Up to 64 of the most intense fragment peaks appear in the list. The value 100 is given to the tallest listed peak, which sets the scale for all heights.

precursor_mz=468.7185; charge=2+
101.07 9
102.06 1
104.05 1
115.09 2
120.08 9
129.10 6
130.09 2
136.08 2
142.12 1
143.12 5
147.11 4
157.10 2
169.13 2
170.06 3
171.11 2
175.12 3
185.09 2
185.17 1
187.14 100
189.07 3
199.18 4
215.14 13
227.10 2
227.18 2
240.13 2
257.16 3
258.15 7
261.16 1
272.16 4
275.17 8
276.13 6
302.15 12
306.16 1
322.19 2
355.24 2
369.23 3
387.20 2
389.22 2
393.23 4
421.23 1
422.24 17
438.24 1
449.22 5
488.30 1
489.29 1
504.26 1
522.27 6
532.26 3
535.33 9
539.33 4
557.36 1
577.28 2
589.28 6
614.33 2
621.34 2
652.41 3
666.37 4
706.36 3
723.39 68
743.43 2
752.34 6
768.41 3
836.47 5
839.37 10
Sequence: PSYGPEMR
Estimated confidence: 90%
Mods: none
Molecular formula: C40H61N11O13S
Precursor mass error: +5.7 ppm
Share of listed intensity explained: 9%
Backbone bonds with an ion: 6 of 7
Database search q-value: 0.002
Measured neutral mass: 935.422 Da
Peak assignments: [(175.12, "y1"), (306.16, "y2"), (532.26, "y4"), (589.28, "y5"), (752.34, "y6"), (839.37, "y7"), (185.09, "b2"), (157.10, "a2"), (102.06, "imm. E"), (104.05, "imm. M"), (136.08, "imm. Y")]

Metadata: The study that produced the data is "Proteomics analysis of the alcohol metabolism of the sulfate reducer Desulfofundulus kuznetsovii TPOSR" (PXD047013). The specimen is from Desulfofundulus sp. TPOSR. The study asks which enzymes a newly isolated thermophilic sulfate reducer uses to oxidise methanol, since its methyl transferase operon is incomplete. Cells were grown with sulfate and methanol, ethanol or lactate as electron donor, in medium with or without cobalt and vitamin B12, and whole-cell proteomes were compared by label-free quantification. Recorded for this sample: strain: TPOSR (DSM 110707); genome: GCF_011393055.1; material: cells; treatment: lactate (20 mM) as electron donor; time: mid-exponential phase. Proteins were subjected to digestion with trypsin. Instrument = Orbitrap Exploris 480; fragmentation = HCD.